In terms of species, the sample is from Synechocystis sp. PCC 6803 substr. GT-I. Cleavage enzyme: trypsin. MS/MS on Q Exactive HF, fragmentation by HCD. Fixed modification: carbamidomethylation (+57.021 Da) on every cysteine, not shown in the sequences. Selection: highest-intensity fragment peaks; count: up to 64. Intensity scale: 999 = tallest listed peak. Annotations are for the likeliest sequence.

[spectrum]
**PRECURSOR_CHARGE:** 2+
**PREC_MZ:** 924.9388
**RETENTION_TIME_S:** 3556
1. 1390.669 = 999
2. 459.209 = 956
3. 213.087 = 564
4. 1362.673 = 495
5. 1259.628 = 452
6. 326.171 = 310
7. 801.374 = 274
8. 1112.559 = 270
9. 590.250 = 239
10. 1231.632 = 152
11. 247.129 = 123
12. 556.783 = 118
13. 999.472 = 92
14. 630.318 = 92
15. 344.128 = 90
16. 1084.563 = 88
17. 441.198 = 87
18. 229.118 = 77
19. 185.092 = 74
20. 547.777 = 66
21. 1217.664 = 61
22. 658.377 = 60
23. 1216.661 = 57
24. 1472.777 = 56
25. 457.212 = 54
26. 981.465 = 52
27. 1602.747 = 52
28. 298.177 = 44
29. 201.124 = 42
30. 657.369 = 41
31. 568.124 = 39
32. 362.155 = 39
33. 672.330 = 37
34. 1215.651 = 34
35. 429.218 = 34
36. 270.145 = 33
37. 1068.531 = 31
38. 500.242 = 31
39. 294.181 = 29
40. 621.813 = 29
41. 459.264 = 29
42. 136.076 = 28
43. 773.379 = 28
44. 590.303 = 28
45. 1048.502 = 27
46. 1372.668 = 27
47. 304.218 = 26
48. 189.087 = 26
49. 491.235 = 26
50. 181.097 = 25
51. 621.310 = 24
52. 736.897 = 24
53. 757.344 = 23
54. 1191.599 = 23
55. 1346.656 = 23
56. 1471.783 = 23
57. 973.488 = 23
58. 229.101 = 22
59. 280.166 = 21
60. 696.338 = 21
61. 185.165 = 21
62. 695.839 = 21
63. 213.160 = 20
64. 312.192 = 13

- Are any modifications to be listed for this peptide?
  None.

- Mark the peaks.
  247.129  y2 +LD
362.155  y3 +D
459.209  y4 +P
590.250  y5 +M
1048.502  y9
672.330  b6
801.374  b7 +E
999.472  b9 +PT
500.242  b9^2
1112.559  b10 +L
556.783  b10^2
1259.628  b11 +F
630.318  b11^2
1390.669  b12 +M
695.839  b12^2
1602.747  b14 +PD
229.118  y2-18
441.198  y4-18
981.465  b9-18
491.235  b9-18^2
547.777  b10-18^2
621.310  b11-18^2
1372.668  b12-18
773.379  a7
1084.563  a10
1231.632  a11
1362.673  a12
185.092  int(PD-28)
213.087  int(PD)
229.101  int(MP)
294.181  int(PTL-18)
312.192  int(PTL)
326.171  int(PDL)
344.128  int(MPD)
457.212  int(MPDL)
459.264  int(PTLF)
590.303  int(PTLFM)
621.813  b11-18^2 iso1
696.338  b12^2 iso1

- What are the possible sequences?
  {"GIDRETEPTLFMPDLD": "99%"}

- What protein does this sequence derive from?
  Photosystem II CP43 reaction center protein (psbC, P09193), residues 445 to 460.

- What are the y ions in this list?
  y2, y3, y4, y5 and y9.

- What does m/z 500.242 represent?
  Ion b9^2 is the peak at m/z 500.242: the first 9 residues (GIDRETEPT), charge 2+.

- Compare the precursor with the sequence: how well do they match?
  The mass error is +1.0 ppm, as the calculated m/z is 924.9378.